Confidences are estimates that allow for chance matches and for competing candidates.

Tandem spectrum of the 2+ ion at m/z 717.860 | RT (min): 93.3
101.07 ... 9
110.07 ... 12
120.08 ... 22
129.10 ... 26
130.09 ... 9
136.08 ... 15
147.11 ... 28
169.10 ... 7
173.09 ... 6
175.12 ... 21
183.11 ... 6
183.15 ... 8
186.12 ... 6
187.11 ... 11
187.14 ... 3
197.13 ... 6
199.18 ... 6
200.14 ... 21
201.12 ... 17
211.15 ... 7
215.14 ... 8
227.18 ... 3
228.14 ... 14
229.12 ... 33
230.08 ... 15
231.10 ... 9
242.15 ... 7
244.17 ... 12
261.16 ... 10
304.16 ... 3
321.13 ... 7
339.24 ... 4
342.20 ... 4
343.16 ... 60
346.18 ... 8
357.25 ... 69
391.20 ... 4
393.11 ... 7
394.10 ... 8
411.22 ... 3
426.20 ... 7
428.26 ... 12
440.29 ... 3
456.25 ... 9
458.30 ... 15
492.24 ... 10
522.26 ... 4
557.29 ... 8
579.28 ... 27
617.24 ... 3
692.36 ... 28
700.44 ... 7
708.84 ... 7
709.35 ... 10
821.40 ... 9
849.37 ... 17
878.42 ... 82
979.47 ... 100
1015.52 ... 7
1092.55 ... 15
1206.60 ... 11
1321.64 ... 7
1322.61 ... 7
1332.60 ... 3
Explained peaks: y1 +R at 175.12, y2 +E at 304.16, y3 +S at 391.20, y4 +T at 492.24, y5 +S at 579.28, y6 +L at 692.36, y7 +E at 821.40, y8 +G at 878.42, y9 +T at 979.47, y10 +L at 1092.55, y11 +N at 1206.60, y12 +D at 1321.64, b2 +ID at 229.12, b3 +N at 343.16, b4 +L at 456.25, b5 +T at 557.29, a2 at 201.12, precursor-NH3²⁺ at 709.35, internal LT-CO at 187.14, internal LT-H2O at 197.13, internal NL-CO at 200.14, internal LT at 215.14, internal NL at 228.14, internal DN at 230.08
Possible peptides:
#1 IDNLTGELSTSER - 99%
Elemental formula: C58H99N17O25; Theoretical neutral mass: 1433.6998 Da; Bonds covered: 12 of 12; Taxon: Homo sapiens; Measured neutral mass: 1433.705 Da; Order not shown by the fragments: none

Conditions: The sample analysed here came from Homo sapiens. Sample conditions: material: cell line; clinical group: cervical cancer; strain: ME180C13. The digest was prepared with trypsin. Precursor fragmentation: HCD.